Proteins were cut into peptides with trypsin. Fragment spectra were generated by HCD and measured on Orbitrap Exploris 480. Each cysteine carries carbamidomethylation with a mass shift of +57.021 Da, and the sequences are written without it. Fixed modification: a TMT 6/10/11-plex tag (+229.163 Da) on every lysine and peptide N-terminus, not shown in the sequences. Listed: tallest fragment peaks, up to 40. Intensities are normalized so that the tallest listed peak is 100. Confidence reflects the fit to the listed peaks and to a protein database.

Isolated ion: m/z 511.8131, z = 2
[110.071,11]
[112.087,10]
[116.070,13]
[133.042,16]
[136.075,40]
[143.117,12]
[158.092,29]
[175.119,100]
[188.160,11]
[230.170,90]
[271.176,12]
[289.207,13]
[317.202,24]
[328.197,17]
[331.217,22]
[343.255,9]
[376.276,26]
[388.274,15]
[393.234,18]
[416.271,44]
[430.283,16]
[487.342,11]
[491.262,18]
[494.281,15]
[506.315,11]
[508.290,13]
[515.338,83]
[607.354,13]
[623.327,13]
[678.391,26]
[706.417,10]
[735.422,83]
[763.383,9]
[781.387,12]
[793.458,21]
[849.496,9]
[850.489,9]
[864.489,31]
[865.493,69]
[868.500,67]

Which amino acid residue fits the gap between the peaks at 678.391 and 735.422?
The match is glycine (G): gap 57.031, residue mass 57.021.

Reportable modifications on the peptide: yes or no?
Negative.

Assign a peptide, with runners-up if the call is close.
SVVYGLR, probability 0.99

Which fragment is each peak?
175.12,y1
508.29,y4
607.35,y5
706.42,y6
317.20,b1
416.27,b2
515.34,b3
678.39,b4
735.42,b5
158.09,y1-NH3
271.18,y2-NH3
328.20,y3-NH3
491.26,y4-NH3
289.21,a1
388.27,a2
487.34,a3
112.09,Imm-R-NH3
136.08,Imm-Y
230.17,intact tag

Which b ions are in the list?
b1, b2, b3, b4 and b5.

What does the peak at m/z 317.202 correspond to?
m/z 317.202 is b1: the first residue (S), charge 1+.

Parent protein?
Osteopontin (SPP1, P10451), residues 162 to 168.